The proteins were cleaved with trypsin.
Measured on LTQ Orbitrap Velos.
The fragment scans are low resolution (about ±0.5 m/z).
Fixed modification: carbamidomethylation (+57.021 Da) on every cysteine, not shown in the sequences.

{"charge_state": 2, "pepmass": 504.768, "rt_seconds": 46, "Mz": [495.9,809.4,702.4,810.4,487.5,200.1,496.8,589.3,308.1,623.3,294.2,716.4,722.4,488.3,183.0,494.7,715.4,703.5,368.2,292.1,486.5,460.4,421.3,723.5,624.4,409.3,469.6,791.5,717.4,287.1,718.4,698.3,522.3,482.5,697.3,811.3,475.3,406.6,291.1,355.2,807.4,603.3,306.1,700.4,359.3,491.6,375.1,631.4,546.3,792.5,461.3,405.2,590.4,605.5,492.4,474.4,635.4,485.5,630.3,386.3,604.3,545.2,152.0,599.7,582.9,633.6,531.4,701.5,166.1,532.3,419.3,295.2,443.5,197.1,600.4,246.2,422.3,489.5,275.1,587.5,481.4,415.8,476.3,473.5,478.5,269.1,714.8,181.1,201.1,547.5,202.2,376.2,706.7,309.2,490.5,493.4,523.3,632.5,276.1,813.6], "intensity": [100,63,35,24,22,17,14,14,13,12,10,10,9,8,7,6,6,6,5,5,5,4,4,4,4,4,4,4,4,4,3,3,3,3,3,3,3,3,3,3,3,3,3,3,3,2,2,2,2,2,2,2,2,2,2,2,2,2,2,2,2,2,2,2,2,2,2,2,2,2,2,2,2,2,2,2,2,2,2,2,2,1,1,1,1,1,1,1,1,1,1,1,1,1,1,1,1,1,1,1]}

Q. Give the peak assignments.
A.
mz,ion
183.0,b2-NH3
200.1,b2
287.1,b3
294.2,y2
368.2,b4-H2O
409.3,y3
495.9,precursor-H2O(2+)
522.3,y4
523.3,y4 isotope
623.3,y5
624.4,y5 isotope
697.3,b7-H2O
698.3,b7-NH3
715.4,b7
722.4,y6
723.5,y6 isotope
791.5,y7-H2O
809.4,y7
810.4,y7 isotope

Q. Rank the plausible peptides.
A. AQSVTLDFK, probability 99%

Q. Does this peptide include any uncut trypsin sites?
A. Missed sites: 0.